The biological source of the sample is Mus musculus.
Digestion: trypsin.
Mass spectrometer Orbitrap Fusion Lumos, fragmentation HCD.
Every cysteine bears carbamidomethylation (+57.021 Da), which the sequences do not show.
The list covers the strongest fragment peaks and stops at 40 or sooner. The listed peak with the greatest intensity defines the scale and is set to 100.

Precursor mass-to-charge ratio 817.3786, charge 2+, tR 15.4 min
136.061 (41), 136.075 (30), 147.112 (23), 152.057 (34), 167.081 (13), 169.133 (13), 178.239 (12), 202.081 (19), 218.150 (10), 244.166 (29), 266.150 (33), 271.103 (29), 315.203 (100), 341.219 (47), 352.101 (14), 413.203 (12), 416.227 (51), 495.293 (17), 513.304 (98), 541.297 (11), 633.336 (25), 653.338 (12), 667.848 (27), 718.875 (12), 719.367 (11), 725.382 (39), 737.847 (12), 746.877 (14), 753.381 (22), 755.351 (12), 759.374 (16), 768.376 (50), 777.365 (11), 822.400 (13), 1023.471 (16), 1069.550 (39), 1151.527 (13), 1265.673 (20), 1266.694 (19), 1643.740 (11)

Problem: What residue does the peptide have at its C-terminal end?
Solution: It is lysine (K).

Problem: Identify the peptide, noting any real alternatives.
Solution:
1) SNS[+79.9663]PVSEKPDPTPAK (99%)

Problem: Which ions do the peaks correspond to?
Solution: 147.112 (y1); 202.081 (b2); 218.150 (y2); 271.103 (b3-H3PO4); 315.203 (y3); 413.203 (internal PVSE); 495.293 (y5-H2O); 513.304 (y5); 541.297 (internal PVSEK); 633.336 (y12^2); 667.848 (y13-H3PO4^2); 725.382 (y7); 1023.471 (b10-H3PO4); 1069.550 (y10); 1265.673 (y12)

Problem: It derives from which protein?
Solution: Protein kinase C binding protein 1 (Zmynd8, Q80Y82), residues 676 to 690.

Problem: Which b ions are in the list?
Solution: b2.

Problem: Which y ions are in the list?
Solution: y1, y2, y3, y5, y7, y10 and y12.

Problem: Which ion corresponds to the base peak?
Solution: The signal at m/z 315.203 is annotated y3: the last 3 residues (PAK), charge 1+.